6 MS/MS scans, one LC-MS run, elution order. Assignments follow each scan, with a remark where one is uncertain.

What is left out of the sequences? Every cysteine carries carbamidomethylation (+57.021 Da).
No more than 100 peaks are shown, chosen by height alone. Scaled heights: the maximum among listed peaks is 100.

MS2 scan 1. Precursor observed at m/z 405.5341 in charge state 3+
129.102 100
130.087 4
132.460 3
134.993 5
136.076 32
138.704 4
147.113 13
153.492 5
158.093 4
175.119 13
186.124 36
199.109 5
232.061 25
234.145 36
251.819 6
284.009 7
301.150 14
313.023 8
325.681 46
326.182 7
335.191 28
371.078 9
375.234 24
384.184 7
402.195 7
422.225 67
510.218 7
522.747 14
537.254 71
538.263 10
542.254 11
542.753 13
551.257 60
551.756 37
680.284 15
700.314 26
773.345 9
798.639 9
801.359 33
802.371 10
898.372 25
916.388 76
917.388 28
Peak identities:
147.113: y1
234.145: y2
335.191: y3
422.225: y4
537.254: y5
700.314: y6
801.359: y7
916.388: y8
522.747: y9++
551.257: y10++
129.102: y1-H2O
130.087: y1-NH3
898.372: y8-H2O
542.254: y10-H2O++
199.109: b4-NH3++
186.124: internal GK
301.150: internal GKD
136.076: immonium Y
542.753: y10-H2O++ 13C
551.756: y10++ 13C
917.388: y8 13C
Proposed peptide: IGKDTYDSTSK (confidence 0.99)
Source protein: Phosphatidylinositol polyphosphate 5-phosphatase type IV (INPP5E, Q9NRR6)

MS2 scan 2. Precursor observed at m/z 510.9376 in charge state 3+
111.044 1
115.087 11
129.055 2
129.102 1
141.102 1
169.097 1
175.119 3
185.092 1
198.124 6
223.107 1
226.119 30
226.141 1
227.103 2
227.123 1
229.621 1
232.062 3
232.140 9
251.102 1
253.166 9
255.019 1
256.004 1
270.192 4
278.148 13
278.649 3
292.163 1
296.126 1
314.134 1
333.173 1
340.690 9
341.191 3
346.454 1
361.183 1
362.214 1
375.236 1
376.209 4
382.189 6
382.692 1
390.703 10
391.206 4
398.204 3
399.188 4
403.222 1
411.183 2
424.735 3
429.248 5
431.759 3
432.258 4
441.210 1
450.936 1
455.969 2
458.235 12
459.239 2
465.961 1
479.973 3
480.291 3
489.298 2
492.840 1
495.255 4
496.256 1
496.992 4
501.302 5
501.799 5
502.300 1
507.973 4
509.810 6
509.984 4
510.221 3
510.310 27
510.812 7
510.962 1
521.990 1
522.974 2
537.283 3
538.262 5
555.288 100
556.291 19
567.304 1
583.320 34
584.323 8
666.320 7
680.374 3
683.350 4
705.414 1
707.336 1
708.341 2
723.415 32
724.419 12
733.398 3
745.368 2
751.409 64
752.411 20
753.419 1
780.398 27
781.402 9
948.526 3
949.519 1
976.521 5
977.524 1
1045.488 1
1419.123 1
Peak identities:
175.119: y1
232.140: y2
361.183: y3
458.235: y4
229.621: y4++
555.288: y5
278.148: y5++
683.350: y6
780.398: y7
390.703: y7++
270.192: b2
583.320: b5
292.163: b5++
680.374: b6
340.690: b6++
751.409: b7
376.209: b7++
424.735: b8++
976.521: b9
441.210: y4-NH3
538.262: y5-NH3
666.320: y6-NH3
333.173: y6-H2O++
382.189: y7-NH3++
253.166: b2-NH3
733.398: b7-H2O
723.415: a7
948.526: a9
141.102: internal PA-CO
169.097: internal PA
185.092: internal PS
198.124: internal PQ-CO
226.119: internal PQ
227.103: internal EP
296.126: internal PSE-H2O
314.134: internal PSE
341.191: internal RPS
227.123: internal PQ 13C
278.649: y5++ 13C
382.692: y7-NH3++ 13C
391.206: y7++ 13C
459.239: y4 13C
556.291: y5 13C
584.323: b5 13C
724.419: a7 13C
752.411: b7 13C
753.419: b7 13C2
781.402: y7 13C
977.524: b9 13C
Proposed peptide: LRPSEPAPQPPEGR (confidence 0.99)
Source protein: Phosphatidylinositol polyphosphate 5-phosphatase type IV (INPP5E, Q9NRR6)

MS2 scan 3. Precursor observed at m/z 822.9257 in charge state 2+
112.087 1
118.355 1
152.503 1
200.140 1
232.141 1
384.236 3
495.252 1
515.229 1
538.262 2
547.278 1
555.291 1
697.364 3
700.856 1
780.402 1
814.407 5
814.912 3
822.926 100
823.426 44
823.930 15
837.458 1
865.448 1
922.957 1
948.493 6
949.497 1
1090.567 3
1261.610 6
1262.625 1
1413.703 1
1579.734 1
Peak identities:
232.141: y2
555.291: y5
780.402: y7
948.493: y9
1261.610: y12
384.236: b3
697.364: b6
865.448: b8
1090.567: b10
1413.703: b13
538.262: y5-NH3
700.856: y13-NH3++
200.140: a2
837.458: a8
822.926: parent++
112.087: immonium R-NH3
823.426: parent++ 13C
823.930: parent++ 13C2
949.497: y9 13C
Proposed peptide: NLRPSEPAPQPPEGR (confidence 0.90)
Source protein: Phosphatidylinositol polyphosphate 5-phosphatase type IV (INPP5E, Q9NRR6)

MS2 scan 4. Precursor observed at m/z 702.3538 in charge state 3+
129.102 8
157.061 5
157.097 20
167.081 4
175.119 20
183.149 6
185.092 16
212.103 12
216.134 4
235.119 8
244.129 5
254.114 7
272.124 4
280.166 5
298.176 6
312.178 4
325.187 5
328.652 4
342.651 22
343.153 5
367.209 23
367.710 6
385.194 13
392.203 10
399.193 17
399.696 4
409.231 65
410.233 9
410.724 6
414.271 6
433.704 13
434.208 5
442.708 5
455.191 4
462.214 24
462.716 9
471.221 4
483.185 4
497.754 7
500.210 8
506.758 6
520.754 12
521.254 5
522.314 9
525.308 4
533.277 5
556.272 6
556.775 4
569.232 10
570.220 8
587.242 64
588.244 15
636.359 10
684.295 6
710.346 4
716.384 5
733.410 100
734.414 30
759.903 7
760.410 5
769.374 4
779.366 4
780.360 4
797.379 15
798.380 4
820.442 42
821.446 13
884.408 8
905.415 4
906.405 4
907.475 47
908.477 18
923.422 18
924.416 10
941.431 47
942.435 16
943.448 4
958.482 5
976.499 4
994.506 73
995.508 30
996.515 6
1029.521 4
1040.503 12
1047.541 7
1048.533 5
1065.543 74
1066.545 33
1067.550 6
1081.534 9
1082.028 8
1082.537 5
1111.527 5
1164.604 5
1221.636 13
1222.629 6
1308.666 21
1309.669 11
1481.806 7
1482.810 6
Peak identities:
175.119: y1
312.178: y2
409.231: y3
522.314: y4
636.359: y5
733.410: y6
367.209: y6++
820.442: y7
410.724: y7++
907.475: y8
994.506: y9
497.754: y9++
1065.543: y10
533.277: y10++
1164.604: y11
1221.636: y12
1308.666: y13
759.903: y15++
185.092: b2
272.124: b3
587.242: b7
684.295: b8
797.379: b9
884.408: b10
941.431: b11
1040.503: b12
1111.527: b13
392.203: y3-NH3
716.384: y6-NH3
976.499: y9-H2O
1047.541: y10-H2O
167.081: b2-H2O
254.114: b3-H2O
455.191: b6-H2O
569.232: b7-H2O
570.220: b7-NH3
779.366: b9-H2O
923.422: b11-H2O
157.097: a2
244.129: a3
212.103: internal NP
235.119: internal PH
280.166: internal PLS-H2O
298.176: internal PLS
325.187: internal NPL
367.710: y6++ 13C
410.233: y3 13C
588.244: b7 13C
734.414: y6 13C
760.410: y15++ 13C
798.380: b9 13C
821.446: y7 13C
908.477: y8 13C
942.435: b11 13C
995.508: y9 13C
996.515: y9 13C2
1066.545: y10 13C
1067.550: y10 13C2
1222.629: y12 13C
1309.669: y13 13C
Proposed peptide: PSSSGGNPLSGVASSSPNLPHR (confidence 0.60); SPSSGGNPLSGVASSSPNLPHR (confidence 0.15)
The order of two neighbouring residues is in doubt.

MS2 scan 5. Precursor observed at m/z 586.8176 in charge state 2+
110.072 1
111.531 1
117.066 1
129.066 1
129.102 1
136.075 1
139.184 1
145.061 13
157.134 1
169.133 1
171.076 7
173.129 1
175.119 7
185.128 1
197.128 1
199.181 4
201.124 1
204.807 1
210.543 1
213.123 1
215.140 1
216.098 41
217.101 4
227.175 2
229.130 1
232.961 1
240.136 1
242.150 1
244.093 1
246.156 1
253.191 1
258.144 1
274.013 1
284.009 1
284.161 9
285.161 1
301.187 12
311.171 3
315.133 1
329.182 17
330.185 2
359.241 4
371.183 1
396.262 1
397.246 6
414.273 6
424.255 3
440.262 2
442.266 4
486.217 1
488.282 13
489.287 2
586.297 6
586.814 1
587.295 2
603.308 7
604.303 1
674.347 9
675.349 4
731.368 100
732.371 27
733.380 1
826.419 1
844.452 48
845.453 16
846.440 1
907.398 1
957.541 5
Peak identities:
175.119: y1
246.156: y2
359.241: y3
488.282: y4
603.308: y5
674.347: y6
731.368: y7
844.452: y8
957.541: y9
145.061: b2
216.098: b3
329.182: b4
442.266: b5
229.130: y2-NH3
311.171: b4-H2O
424.255: b5-H2O
117.066: a2
301.187: a4
414.273: a5
586.814: parent++
129.066: internal GA
157.134: internal AL-CO
185.128: internal AL
199.181: internal LL-CO
227.175: internal LL
242.150: internal GAL
244.093: internal GAD
217.101: b3 13C
330.185: b4 13C
489.287: y4 13C
675.349: y6 13C
732.371: y7 13C
733.380: y7 13C2
845.453: y8 13C
Proposed peptide: SGALLGADELAR (confidence 0.99)
Source protein: Phosphatidylinositol polyphosphate 5-phosphatase type IV (INPP5E, Q9NRR6)

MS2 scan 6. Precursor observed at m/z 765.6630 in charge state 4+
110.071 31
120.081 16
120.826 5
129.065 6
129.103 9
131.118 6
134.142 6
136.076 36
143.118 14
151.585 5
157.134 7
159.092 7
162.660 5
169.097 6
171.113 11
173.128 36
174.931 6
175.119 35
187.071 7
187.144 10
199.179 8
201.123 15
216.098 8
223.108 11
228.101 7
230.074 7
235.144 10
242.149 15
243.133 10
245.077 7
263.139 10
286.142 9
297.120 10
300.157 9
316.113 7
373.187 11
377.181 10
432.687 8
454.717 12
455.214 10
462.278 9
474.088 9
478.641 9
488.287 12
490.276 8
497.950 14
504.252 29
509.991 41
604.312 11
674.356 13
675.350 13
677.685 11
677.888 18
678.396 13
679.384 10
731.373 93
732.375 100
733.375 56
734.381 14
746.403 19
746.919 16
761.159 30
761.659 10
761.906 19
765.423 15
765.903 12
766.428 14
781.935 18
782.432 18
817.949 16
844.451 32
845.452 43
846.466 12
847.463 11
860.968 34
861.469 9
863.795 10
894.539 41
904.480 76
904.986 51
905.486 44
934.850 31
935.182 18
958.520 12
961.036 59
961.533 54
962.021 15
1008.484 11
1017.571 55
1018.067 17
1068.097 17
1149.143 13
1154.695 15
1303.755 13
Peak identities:
175.119: y1
677.888: y11++
497.950: y12+++
781.935: y13++
860.968: y15++
904.480: y16++
961.036: y17++
1017.571: y18++
373.187: b7-H2O++
454.717: b8-H2O++
1008.484: b9-NH3
504.252: b9-H2O++
761.159: parent-NH3++++
110.071: immonium H
120.081: immonium F
136.076: immonium Y
782.432: y13++ 13C
861.469: y15++ 13C
904.986: y16++ 13C
905.486: y16++ 13C2
961.533: y17++ 13C
1018.067: y18++ 13C
Proposed peptide: QETLGPHYVLLSSAAHGVLYMSLFIRR at M+1 (confidence 0.90)
Source protein: Phosphatidylinositol polyphosphate 5-phosphatase type IV (INPP5E, Q9NRR6)

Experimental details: The sample was prepared from Homo sapiens. Fragmentation type: HCD.